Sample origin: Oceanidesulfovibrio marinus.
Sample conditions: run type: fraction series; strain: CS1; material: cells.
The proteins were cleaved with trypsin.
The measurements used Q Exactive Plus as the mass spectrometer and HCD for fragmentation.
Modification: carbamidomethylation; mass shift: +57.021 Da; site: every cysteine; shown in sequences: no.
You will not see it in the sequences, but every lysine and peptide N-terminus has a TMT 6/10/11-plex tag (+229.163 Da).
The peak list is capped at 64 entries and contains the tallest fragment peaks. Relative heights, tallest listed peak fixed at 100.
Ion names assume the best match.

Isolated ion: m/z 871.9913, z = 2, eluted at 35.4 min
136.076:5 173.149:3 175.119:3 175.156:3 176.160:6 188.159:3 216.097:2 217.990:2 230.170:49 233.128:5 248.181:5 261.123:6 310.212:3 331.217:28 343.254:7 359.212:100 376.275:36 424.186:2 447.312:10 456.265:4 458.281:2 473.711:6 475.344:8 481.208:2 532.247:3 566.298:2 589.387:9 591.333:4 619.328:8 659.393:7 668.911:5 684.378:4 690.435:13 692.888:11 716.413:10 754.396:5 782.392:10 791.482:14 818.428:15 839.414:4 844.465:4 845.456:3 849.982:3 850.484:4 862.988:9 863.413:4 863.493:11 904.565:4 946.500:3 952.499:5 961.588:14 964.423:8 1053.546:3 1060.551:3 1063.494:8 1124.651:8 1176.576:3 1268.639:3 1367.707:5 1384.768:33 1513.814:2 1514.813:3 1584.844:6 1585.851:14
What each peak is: 376.275: y1, 475.344: y2, 589.387: y3, 690.435: y4, 791.482: y5, 904.565: y6, 961.588: y7, 1124.651: y8, 1384.768: y10, 692.888: y10++, 359.212: b1, 456.265: b2, 619.328: b3, 782.392: b4, 839.414: b5, 952.499: b6, 1053.546: b7, 1268.639: b9, 1367.707: b10, 684.378: y10-NH3++, 331.217: a1, 591.333: a3, 754.396: a4, 862.988: parent-H2O++, 216.097: TN internal, 233.128: PY-CO internal, 261.123: PY internal, 424.186: PYY internal, 481.208: PYYG internal, 136.076: Imm-Y, 230.170: tag ion, 863.493: parent-H2O++ 13C
Candidate: EPYYGLTTNVK (prob. 99%)
PTMs: only the fixed ones; Molecular formula: C75[13C]8H129N15[15N]2O23; Monoisotopic mass: 1741.9656 Da; Intensity explained: 72%; Bond coverage: 10 of 10; From protein: 2-isopropylmalate synthase (leuA, A0A6P1ZK87); Organism: Oceanidesulfovibrio marinus; Observed mass: 1741.968 Da